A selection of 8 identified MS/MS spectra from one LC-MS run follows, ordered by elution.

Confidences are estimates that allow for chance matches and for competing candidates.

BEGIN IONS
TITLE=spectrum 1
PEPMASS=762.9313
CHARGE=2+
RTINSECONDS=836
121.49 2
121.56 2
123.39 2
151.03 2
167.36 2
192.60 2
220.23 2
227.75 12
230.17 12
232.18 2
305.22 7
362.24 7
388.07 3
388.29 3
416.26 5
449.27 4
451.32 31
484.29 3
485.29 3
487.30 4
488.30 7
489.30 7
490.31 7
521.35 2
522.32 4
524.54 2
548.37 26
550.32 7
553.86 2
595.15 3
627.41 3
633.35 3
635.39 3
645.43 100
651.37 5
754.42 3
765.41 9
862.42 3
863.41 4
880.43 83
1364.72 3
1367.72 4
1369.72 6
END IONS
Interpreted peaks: [(451.32, "y1"), (548.37, "y2"), (645.43, "y3"), (362.24, "b1"), (449.27, "b2"), (550.32, "b3"), (651.37, "b4"), (765.41, "b5"), (880.43, "b6"), (627.41, "y3-H2O"), (633.35, "b4-H2O"), (862.42, "b6-H2O"), (863.41, "b6-NH3"), (522.32, "a3"), (754.42, "precursor-NH3++"), (305.22, "cleaved tag")]
Plausible peptides:
- [+304.2071]-GSTTNDPPK[+304.2071] (very strong)

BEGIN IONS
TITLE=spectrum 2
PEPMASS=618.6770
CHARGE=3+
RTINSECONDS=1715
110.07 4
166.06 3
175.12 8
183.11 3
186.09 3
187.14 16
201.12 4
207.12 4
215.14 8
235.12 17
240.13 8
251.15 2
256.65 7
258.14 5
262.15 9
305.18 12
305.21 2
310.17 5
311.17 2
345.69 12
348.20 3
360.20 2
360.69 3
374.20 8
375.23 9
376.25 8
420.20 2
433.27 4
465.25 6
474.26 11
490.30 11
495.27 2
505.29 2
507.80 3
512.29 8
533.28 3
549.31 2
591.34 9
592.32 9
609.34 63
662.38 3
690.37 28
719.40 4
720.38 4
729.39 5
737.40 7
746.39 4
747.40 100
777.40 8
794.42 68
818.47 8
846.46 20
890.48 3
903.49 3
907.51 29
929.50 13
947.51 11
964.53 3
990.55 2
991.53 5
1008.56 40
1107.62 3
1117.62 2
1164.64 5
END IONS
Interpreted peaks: [(175.12, "y1"), (262.15, "y2"), (375.23, "y3"), (512.29, "y4"), (256.65, "y4++"), (609.34, "y5"), (305.18, "y5++"), (737.40, "y6"), (794.42, "y7"), (907.51, "y8"), (1008.56, "y9"), (1107.62, "y10"), (1164.64, "y11"), (376.25, "b1"), (433.27, "b2"), (490.30, "b3"), (690.37, "b5"), (747.40, "b6"), (846.46, "b7"), (947.51, "b8"), (1117.62, "b10"), (495.27, "y4-NH3"), (591.34, "y5-H2O"), (592.32, "y5-NH3"), (719.40, "y6-H2O"), (720.38, "y6-NH3"), (360.20, "y6-H2O++"), (360.69, "y6-NH3++"), (777.40, "y7-NH3"), (890.48, "y8-NH3"), (990.55, "y9-H2O"), (991.53, "y9-NH3"), (729.39, "b6-H2O"), (929.50, "b8-H2O"), (662.38, "a5"), (818.47, "a7"), (183.11, "int(VT-H2O)"), (186.09, "int(GQ)"), (187.14, "int(TL-CO)"), (201.12, "int(VT)"), (207.12, "int(PH-CO)"), (215.14, "int(TL)"), (235.12, "int(PH)"), (240.13, "int(GVT-H2O)"), (251.15, "int(HL)"), (258.14, "int(GVT)"), (348.20, "int(PHL)"), (420.20, "int(GQPH)"), (110.07, "immonium H"), (305.21, "cleaved tag")]
Plausible peptides:
- [+304.2071]-AGGEAGVTLGQPHLSR (very strong)

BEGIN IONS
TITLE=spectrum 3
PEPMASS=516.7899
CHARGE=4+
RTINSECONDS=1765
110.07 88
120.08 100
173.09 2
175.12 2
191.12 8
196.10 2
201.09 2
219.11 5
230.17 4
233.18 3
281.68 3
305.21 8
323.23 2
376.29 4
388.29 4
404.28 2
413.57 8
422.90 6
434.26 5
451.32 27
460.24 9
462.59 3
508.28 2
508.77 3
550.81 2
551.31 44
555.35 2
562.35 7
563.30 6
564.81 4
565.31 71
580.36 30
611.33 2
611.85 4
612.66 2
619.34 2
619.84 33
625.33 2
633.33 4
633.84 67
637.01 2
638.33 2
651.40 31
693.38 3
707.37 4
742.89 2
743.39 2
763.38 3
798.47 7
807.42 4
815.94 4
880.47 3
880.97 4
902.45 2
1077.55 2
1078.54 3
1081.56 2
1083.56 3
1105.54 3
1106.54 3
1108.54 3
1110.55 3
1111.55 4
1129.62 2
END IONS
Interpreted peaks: [(451.32, "y1"), (580.36, "y2"), (651.40, "y3"), (798.47, "y4"), (815.94, "y11++"), (434.26, "b1"), (563.30, "b2"), (763.38, "b4"), (460.24, "b5++"), (508.77, "b6++"), (1129.62, "b7"), (565.31, "b7++"), (633.84, "b8++"), (422.90, "b8+++"), (707.37, "b9++"), (742.89, "b10++"), (807.42, "b11++"), (562.35, "y2-H2O"), (281.68, "y2-H2O++"), (902.45, "b5-NH3"), (625.33, "b8-NH3++"), (173.09, "int(EA-CO)"), (191.12, "int(FA-CO)"), (201.09, "int(EA)"), (219.11, "int(FA)"), (110.07, "immonium H"), (120.08, "immonium F"), (305.21, "cleaved tag"), (743.39, "b10++ isotope")]
Plausible peptides:
- [+304.2071]-EEAERPLHFAEK[+304.2071] (very strong)

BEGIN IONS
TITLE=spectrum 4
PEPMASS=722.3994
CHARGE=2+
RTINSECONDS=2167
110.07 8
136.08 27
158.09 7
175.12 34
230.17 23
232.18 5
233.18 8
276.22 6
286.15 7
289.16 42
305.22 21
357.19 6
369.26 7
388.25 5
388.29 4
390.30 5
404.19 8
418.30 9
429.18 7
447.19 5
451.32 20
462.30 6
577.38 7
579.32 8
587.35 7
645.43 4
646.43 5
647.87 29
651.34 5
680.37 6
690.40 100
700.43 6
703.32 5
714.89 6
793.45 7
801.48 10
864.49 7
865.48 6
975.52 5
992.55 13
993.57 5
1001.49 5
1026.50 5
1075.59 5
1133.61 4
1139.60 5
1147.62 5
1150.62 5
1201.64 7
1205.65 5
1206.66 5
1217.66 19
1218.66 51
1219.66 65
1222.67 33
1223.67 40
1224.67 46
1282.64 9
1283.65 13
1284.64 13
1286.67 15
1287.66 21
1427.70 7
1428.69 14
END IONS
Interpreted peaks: [(175.12, "y1"), (579.32, "y4"), (680.37, "y5"), (793.45, "y6"), (864.49, "y7"), (992.55, "y8"), (651.34, "b3"), (865.48, "b5"), (158.09, "y1-NH3"), (286.15, "y2-NH3"), (975.52, "y8-NH3"), (587.35, "b3-CH4SO"), (700.43, "b4-CH4SO"), (801.48, "b5-CH4SO"), (690.40, "precursor-CH4SO++"), (136.08, "immonium Y"), (305.22, "cleaved tag")]
Plausible peptides:
- [+304.2071]-M[+15.9949]QALTYLQR (strong)

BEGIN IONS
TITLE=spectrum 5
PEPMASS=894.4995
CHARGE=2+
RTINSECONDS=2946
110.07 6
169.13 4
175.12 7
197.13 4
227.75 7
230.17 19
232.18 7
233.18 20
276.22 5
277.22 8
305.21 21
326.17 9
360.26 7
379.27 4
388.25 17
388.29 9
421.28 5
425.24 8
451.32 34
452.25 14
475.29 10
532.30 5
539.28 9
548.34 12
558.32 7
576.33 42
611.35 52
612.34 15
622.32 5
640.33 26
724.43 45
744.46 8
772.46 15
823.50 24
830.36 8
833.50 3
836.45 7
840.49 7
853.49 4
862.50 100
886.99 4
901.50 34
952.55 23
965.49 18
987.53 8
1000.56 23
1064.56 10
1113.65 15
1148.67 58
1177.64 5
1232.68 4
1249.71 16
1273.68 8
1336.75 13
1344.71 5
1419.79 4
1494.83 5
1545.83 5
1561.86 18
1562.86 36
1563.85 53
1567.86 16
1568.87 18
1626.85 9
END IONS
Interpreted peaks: [(451.32, "y1"), (611.35, "y2"), (724.43, "y3"), (823.50, "y4"), (952.55, "y5"), (1148.67, "y7"), (1249.71, "y8"), (1336.75, "y9"), (452.25, "b1"), (539.28, "b2"), (640.33, "b3"), (836.45, "b5"), (965.49, "b6"), (1064.56, "b7"), (1177.64, "b8"), (1232.68, "y8-NH3"), (475.29, "b2-CH4SO"), (576.33, "b3-CH4SO"), (622.32, "b3-H2O"), (772.46, "b5-CH4SO"), (901.50, "b6-CH4SO"), (1000.56, "b7-CH4SO"), (1113.65, "b8-CH4SO"), (1273.68, "b9-CH4SO"), (862.50, "precursor-CH4SO++"), (326.17, "int(PVE)"), (425.24, "int(PVEV)"), (305.21, "cleaved tag")]
Plausible peptides:
- [+304.2071]-M[+15.9949]STPVEVLC[+57.0215]K[+304.2071] (very strong)

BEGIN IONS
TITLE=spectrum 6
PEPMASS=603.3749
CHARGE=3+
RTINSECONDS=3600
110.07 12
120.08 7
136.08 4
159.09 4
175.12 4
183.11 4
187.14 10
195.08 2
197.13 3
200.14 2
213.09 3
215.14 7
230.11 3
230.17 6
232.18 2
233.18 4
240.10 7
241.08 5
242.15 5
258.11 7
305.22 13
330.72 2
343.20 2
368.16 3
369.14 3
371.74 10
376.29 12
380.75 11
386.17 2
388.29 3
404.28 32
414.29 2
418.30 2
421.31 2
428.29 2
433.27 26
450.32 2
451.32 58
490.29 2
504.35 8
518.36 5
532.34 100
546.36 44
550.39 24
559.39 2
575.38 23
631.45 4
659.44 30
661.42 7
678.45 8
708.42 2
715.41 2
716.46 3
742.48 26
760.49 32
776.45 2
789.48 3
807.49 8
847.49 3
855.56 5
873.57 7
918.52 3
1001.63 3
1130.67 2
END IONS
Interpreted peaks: [(451.32, "y1"), (550.39, "y2"), (678.45, "y3"), (807.49, "y4"), (433.27, "b1"), (546.36, "b2"), (659.44, "b3"), (760.49, "b4"), (873.57, "b5"), (1001.63, "b6"), (1130.67, "b7"), (661.42, "y3-NH3"), (789.48, "y4-H2O"), (918.52, "y5-NH3"), (742.48, "b4-H2O"), (855.56, "b5-H2O"), (518.36, "a2"), (631.45, "a3"), (187.14, "int(IT-CO)"), (197.13, "int(IT-H2O)"), (215.14, "int(IT)"), (230.11, "int(QE-CO)"), (240.10, "int(QE-H2O)"), (242.15, "int(LQ)"), (258.11, "int(QE)"), (343.20, "int(TLQ)"), (368.16, "int(QEQ-H2O)"), (386.17, "int(QEQ)"), (305.22, "cleaved tag")]
Plausible peptides:
- [+304.2071]-QLITLQEQVK[+304.2071] (very strong)

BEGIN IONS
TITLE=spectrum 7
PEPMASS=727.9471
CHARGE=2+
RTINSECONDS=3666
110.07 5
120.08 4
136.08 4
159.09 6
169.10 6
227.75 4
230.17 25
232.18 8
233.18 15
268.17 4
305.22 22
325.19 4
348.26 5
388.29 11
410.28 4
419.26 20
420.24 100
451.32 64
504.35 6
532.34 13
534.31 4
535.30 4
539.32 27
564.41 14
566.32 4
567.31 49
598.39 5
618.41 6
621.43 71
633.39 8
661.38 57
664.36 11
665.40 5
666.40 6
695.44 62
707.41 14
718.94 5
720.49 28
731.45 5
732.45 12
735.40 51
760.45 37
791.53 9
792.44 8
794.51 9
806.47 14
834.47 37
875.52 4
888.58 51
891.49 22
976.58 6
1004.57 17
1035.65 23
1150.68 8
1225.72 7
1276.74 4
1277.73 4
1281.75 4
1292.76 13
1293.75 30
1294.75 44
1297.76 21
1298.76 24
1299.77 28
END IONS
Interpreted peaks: [(451.32, "y1"), (564.41, "y2"), (621.43, "y3"), (720.49, "y4"), (791.53, "y5"), (888.58, "y6"), (1035.65, "y7"), (420.24, "b1"), (567.31, "b2"), (664.36, "b3"), (735.40, "b4"), (834.47, "b5"), (891.49, "b6"), (1004.57, "b7"), (539.32, "a2"), (707.41, "a4"), (806.47, "a5"), (976.58, "a7"), (718.94, "precursor-H2O++"), (169.10, "int(PA)"), (268.17, "int(PAV)"), (325.19, "int(PAVG)"), (120.08, "immonium F"), (305.22, "cleaved tag")]
Plausible peptides:
- [+304.2071]-DFPAVGLK[+304.2071] (very strong)

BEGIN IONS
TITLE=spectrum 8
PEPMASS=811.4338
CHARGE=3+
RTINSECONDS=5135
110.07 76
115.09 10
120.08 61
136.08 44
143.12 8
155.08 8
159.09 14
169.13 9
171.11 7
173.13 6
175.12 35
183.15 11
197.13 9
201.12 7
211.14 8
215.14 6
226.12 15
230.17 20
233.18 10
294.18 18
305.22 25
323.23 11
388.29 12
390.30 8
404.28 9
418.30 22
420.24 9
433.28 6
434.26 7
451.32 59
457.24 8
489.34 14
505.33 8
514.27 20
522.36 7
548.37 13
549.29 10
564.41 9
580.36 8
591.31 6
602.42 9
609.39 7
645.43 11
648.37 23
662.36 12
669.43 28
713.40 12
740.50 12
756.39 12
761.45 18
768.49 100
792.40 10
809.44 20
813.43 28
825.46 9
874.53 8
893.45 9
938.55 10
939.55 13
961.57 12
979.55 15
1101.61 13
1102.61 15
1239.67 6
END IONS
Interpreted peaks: [(175.12, "y1"), (825.46, "y7"), (938.55, "y8"), (1101.61, "y9"), (792.40, "b5"), (893.45, "b6"), (110.07, "immonium H"), (120.08, "immonium F"), (136.08, "immonium Y"), (305.22, "cleaved tag"), (1102.61, "y9 isotope")]
Plausible peptides:
- [+304.2071]-TGEAETITSHYLFALGVYR (strong)

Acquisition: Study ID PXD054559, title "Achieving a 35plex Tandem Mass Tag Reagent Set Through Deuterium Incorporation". Species sampled: Homo sapiens. enzyme=trypsin. The fragments were produced by HCD.